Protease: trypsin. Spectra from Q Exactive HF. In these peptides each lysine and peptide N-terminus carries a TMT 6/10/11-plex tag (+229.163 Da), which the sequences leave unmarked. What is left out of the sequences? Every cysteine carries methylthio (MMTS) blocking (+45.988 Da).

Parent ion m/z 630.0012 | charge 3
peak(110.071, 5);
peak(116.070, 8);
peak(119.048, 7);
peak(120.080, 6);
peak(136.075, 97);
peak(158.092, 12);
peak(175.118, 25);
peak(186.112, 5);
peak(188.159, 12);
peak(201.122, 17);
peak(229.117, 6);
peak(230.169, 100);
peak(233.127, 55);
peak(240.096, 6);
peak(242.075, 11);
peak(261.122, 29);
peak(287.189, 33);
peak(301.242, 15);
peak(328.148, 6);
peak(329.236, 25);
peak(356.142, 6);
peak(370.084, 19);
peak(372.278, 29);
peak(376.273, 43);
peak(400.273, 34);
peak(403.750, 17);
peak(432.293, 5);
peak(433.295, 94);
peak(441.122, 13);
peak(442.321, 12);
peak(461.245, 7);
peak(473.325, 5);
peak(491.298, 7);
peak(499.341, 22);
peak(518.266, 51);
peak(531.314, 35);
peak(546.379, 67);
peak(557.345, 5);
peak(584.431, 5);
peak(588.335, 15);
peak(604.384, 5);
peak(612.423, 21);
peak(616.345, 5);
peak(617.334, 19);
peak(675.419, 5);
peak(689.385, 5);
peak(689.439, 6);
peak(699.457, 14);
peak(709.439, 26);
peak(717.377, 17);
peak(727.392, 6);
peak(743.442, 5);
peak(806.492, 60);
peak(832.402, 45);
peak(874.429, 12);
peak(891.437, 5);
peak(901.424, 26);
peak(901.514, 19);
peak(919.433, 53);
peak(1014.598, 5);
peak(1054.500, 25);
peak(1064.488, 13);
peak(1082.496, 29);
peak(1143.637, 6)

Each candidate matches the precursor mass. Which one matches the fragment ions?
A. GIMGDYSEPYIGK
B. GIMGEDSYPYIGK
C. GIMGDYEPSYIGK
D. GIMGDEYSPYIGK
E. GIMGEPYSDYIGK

The answer is GIMGEDSYPYIGK, option B.

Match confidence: 0.99
Interpreted peaks:
- 136.075: imm(Y)
- 230.169: intact tag
- 233.127: internal YP-CO
- 261.122: internal YP
- 287.189: b1
- 372.278: a2
- 376.273: y1
- 400.273: b2
- 403.750: y5++
- 433.295: y2
- 531.314: b3
- 546.379: y3
- 588.335: b4
- 689.385: a5
- 709.439: y4
- 717.377: b5
- 806.492: y5
- 832.402: b6
- 891.437: a7
- 901.424: b7-H2O
- 919.433: b7
- 1054.500: a8
- 1064.488: b8-H2O
- 1082.496: b8